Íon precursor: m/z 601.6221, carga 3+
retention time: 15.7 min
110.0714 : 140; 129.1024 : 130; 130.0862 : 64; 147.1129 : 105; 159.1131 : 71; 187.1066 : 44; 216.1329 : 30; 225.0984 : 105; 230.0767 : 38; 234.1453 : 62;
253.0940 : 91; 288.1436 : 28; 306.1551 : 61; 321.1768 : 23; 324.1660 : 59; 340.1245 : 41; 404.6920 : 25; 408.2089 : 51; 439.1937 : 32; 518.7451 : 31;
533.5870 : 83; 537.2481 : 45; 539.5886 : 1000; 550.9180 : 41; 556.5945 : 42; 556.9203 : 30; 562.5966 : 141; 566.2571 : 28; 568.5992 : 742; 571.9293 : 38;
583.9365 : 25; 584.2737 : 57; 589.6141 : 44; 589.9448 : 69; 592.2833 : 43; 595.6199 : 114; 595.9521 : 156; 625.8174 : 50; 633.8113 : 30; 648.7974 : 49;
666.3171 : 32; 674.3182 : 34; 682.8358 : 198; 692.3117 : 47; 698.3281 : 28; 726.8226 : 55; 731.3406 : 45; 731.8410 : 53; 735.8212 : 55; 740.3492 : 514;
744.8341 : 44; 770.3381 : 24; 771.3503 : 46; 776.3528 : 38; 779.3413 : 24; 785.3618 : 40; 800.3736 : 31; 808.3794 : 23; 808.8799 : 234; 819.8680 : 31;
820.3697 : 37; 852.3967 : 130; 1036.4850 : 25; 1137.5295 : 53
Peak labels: imm(H) = 110.0714, y1-H2O = 129.1024, y1-NH3 = 130.0862, y1 = 147.1129, a2 = 159.1131, b2 = 187.1066, y2-H2O = 216.1329, internal SH = 225.0984, internal DN = 230.0767, y2 = 234.1453, internal HD = 253.0940, b3-H2O = 306.1551, y3 = 321.1768, b3 = 324.1660, internal SHD = 340.1245, y7++ = 404.6920, y4 = 408.2089, b4 = 439.1937, y9++ = 518.7451, y5 = 537.2481, y14+++ = 539.5886, y15+++ = 568.5992, precursor-H2O+++ = 595.6199, precursor-NH3+++ = 595.9521, y11++ = 625.8174, b11++ = 633.8113, b6 = 666.3171, y12-NH3++ = 674.3182, y12++ = 682.8358, b12++ = 698.3281, y13-H2O++ = 731.3406, y13-NH3++ = 731.8410, y13++ = 740.3492, b14-H2O++ = 776.3528, b14++ = 785.3618, y14-NH3++ = 800.3736, y7 = 808.3794, y14++ = 808.8799, b15-H2O++ = 819.8680, b15-NH3++ = 820.3697, y15++ = 852.3967, y9 = 1036.4850, y10 = 1137.5295
Proposed peptide: VSHDNLTVERDESSSK, 0.99
Modified residues: none
Mass error: +0.1 ppm
Cleavages seen: 13 of 15
Order not fixed by the main ion series: V8-E9, R10-D11

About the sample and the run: Peptides were fragmented with HCD. Sample: chemically synthesised peptides.